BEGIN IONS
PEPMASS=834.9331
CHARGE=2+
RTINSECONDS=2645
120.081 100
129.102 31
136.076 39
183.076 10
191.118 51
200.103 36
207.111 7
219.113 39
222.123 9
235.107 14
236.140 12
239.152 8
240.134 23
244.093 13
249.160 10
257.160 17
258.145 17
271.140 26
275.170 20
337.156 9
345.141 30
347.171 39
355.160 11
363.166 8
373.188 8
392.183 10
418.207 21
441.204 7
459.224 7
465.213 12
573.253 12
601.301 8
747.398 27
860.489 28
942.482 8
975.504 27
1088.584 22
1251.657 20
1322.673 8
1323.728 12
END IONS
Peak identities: F immonium (120.081); y(1)-H2O (129.102); Y immonium (136.076); a(2) (191.118); internal AQ (200.103); internal AY-CO (207.111); b(2) (219.113); internal AY (235.107); internal NE (244.093); y(2)-H2O (257.160); y(2)-NH3 (258.145); internal AQA (271.140); y(2) (275.170); internal TNE (345.141); b(3) (347.171); internal QAY (363.166); internal YLD (392.183); b(4) (418.207); y(6) (747.398); y(7) (860.489); y(8) (975.504); y(9) (1088.584); y(10) (1251.657); y(11) (1322.673)
Sequence: FAQAYLDITNEKQK (very strong)
Molecular formula: C75H117N19O24
Calculated monoisotopic mass: 1667.8519 Da
Mass error: -0.1 ppm
Bonds covered: 8 of 13
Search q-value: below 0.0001
Organism: Priestia megaterium
Residues whose order the peaks leave open: F1-A2, T9-K12, Q13-K14

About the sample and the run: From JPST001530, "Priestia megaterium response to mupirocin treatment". Sample from Priestia megaterium NBRC 15308 = ATCC 14581. The sample: strain: NBRC 15308 (ATCC 14581). Proteins were digested with trypsin. MS instrument: Q Exactive.